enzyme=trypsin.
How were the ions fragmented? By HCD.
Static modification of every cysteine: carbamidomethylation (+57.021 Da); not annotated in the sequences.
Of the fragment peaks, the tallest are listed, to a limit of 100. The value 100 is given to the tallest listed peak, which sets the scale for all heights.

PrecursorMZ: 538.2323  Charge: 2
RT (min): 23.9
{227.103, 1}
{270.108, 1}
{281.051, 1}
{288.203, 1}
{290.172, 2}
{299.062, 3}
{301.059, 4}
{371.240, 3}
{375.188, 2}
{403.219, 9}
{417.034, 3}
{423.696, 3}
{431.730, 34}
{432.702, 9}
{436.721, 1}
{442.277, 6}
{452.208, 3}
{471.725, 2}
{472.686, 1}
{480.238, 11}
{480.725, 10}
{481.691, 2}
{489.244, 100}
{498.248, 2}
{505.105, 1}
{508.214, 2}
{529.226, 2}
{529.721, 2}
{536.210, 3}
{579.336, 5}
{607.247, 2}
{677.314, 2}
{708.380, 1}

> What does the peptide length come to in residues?
The peptide is 9 residues long.

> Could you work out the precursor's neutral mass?
1074.450 Da, which is the difference m/z − 1.00728 multiplied by 2.

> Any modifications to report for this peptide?
Yes, it has phosphorylation on T7.

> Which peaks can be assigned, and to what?
288.20 = y2 | 677.31 = y5 | 452.21 = y7++ | 270.11 = b3 | 536.21 = b5 | 607.25 = b6 | 472.69 = b8++ | 371.24 = y3-H3PO4 | 442.28 = y4-H3PO4 | 579.34 = y5-H3PO4 | 290.17 = y5-H3PO4++ | 708.38 = y6-H3PO4 | 403.22 = y7-H3PO4++ | 431.73 = y8-H3PO4++ | 423.70 = b8-H3PO4++ | 508.21 = a5 | 489.24 = precursor-H3PO4++ | 529.23 = precursor-H2O++ | 529.72 = precursor-NH3++ | 227.10 = internal PE

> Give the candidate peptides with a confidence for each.
1. DGPEHAT(ph)RL, probability 99%